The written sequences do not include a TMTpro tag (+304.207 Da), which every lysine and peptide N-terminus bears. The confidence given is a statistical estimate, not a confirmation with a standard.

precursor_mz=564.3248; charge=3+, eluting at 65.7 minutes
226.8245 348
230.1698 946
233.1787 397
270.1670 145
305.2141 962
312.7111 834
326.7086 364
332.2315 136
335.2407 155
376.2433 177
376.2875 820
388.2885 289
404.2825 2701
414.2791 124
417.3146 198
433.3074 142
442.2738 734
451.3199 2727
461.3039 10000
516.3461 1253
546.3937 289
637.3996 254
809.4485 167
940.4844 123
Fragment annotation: y1 at 451.32 | y2 at 637.40 | y4 at 809.45 | y5 at 940.48 | b1 at 442.27 | b2++ at 270.17 | b3++ at 326.71 | b4++ at 376.24 | y1-H2O at 433.31 | a1 at 414.28 | tag ion at 305.21
Top hit: HPLVMGN(deam)WK
Estimated probability: 95%
Modifications: deamidation on N7; Formula: C66[13C]14H125N15[15N]4O18S; Mass error: +0.2 ppm; Matched intensity: 24%; Neutral mass: 1689.953 Da

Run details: The peptides result from digestion with trypsin. Acquisition instrument: Orbitrap Fusion Lumos.